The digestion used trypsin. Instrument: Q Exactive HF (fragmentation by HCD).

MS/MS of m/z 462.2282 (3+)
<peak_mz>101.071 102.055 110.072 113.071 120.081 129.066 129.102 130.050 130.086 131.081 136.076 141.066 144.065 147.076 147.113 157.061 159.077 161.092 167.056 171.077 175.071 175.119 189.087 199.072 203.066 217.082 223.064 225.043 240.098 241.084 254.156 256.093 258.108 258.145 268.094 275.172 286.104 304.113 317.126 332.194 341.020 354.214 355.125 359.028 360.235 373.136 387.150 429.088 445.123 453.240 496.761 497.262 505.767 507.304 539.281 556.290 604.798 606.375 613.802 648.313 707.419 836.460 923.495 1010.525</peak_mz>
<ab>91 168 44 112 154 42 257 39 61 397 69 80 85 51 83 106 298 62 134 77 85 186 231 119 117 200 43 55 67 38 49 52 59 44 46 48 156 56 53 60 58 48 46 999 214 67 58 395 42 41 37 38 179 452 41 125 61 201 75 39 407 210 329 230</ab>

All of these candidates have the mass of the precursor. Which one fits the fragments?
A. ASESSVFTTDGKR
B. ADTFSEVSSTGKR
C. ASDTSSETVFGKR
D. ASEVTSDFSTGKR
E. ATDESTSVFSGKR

Result: C, ASDTSSETVFGKR. How many b and y ions does each candidate match? 7 for A, 2 for B, 14 for C, 4 for D and 2 for E.

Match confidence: 99%
Interpreted peaks: 102.055 is E immonium | 120.081 is F immonium | 131.081 is a2 | 141.066 is b2-H2O | 147.076 is int. SS-CO | 157.061 is int. SS-H2O | 159.077 is b2 | 161.092 is int. TS-CO | 171.077 is int. TS-H2O | 175.071 is int. SS | 175.119 is y1 | 189.087 is int. TS | 199.072 is int. DT-H2O | 203.066 is int. SD | 217.082 is int. DT | 254.156 is y4^2 | 256.093 is b3-H2O | 286.104 is int. SDT-H2O | 304.113 is int. SDT | 354.214 is y6^2 | 360.235 is y3 | 496.761 is y9-H2O^2 | 497.262 is y9-H2O^2 iso1 | 505.767 is y9^2 | 507.304 is y4 | 556.290 is y10^2 | 604.798 is y11-H2O^2 | 606.375 is y5 | 613.802 is y11^2 | 648.313 is y12-H2O^2 | 707.419 is y6 | 836.460 is y7 | 923.495 is y8 | 1010.525 is y9